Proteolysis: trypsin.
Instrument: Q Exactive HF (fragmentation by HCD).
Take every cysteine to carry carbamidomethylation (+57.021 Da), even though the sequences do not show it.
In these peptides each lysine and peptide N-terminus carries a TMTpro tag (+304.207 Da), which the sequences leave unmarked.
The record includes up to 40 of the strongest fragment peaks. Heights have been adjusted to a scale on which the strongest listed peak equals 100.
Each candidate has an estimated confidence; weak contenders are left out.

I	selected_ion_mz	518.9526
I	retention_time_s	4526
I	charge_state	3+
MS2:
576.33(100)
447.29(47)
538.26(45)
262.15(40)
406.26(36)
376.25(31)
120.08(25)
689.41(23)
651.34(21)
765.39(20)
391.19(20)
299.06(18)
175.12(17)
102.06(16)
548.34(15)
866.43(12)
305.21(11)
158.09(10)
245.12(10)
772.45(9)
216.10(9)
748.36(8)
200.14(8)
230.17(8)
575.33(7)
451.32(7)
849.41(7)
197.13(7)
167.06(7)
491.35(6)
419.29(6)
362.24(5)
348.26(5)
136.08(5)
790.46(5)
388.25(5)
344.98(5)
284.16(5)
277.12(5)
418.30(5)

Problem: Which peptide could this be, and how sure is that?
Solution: AAELTNLFESR
Confidence: 0.99
Could also be: none in contention

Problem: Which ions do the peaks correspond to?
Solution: 102.06: immonium E, 120.08: immonium F, 158.09: y1-NH3, 175.12: y1, 216.10: int TN, 245.12: y2-NH3, 262.15: y2, 277.12: int FE, 305.21: tag ion, 348.26: a1, 376.25: b1, 391.19: y3, 419.29: a2, 447.29: b2, 538.26: y4, 548.34: a3, 576.33: b3, 651.34: y5, 689.41: b4, 748.36: y6-NH3, 765.39: y6, 772.45: b5-H2O, 790.46: b5, 849.41: y7-NH3, 866.43: y7